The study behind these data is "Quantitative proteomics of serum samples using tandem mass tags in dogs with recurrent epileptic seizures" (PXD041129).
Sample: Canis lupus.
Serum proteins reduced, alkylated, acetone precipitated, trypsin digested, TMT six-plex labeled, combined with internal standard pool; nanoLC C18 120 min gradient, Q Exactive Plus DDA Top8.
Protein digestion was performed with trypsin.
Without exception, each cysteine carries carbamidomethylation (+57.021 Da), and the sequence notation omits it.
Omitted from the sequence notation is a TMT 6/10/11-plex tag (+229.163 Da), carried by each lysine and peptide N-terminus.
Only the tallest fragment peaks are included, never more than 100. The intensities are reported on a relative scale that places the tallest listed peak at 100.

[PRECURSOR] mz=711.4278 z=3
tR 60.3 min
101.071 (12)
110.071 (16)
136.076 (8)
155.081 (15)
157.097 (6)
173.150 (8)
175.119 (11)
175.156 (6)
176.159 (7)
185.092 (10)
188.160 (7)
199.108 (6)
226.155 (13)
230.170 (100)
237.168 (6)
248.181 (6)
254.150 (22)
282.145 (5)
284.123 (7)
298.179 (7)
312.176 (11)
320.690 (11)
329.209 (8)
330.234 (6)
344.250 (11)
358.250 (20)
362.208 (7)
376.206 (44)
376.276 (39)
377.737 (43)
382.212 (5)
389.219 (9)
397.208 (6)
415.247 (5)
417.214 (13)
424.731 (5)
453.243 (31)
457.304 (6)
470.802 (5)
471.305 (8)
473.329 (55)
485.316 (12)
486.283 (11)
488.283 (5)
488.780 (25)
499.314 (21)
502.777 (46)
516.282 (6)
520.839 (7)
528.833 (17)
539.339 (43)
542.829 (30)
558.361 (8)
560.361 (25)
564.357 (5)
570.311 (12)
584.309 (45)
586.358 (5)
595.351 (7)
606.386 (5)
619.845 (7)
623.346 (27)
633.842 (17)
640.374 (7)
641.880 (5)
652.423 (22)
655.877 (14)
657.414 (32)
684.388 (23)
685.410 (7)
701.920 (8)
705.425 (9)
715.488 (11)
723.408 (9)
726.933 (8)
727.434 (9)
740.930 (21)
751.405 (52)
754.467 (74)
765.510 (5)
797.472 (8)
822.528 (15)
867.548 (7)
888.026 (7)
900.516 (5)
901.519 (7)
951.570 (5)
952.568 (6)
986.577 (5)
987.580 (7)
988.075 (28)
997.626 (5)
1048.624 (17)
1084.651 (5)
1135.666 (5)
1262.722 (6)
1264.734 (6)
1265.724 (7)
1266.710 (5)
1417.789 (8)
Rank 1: QKPGQSPQ(deam)GLIYK 99%
Mods: deamidation on Q8
Monoisotopic mass: 2131.2610 Da
Precursor mass error: +0.3 ppm
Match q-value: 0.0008
Neutral mass: 2131.262 Da
Residues whose order the peaks leave open: P3-Q5
Annotation:
ion	m/z
intact tag	230.170
y2	539.339
y1	376.276
b6++	542.829
b9++	684.388
y3	652.423
b5++	499.314
b10++	740.930
b2++	358.250
y7	1048.624
y5	822.528
b8++	655.877
imm. Q	101.071
b2	715.488
precursor-H2O+++	705.425
imm. Y	136.076
y11	1417.789
b11++	797.472
y12++	888.026
int. PQ(deam)G	284.123
a1	330.234
int. PQ(deam)GL	397.208
b6	1084.651
b5	997.626
y8	1135.666
y6	951.570
y4	765.510